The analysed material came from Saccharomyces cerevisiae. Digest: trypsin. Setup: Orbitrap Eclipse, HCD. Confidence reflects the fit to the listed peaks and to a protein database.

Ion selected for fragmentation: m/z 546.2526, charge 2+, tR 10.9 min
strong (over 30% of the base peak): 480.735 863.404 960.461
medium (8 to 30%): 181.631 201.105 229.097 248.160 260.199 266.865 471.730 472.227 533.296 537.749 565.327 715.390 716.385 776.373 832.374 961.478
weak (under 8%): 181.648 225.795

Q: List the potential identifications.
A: MPSNEDVATK, probability 0.99

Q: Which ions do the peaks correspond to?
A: 248.160 -> y(2); 533.296 -> y(5); 776.373 -> y(7); 863.404 -> y(8); 960.461 -> y(9); 480.735 -> y(9)^2; 229.097 -> b(2); 471.730 -> y(9)-18^2; 472.227 -> y(9)-17^2; 201.105 -> a(2); 537.749 -> prec-17^2

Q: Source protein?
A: Nascent polypeptide-associated complex subunit alpha (EGD2, P38879), residues 91 to 100.

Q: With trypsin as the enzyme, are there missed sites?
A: It has none.

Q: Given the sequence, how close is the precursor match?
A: Theory gives m/z 546.2555; the error is then -5.3 ppm.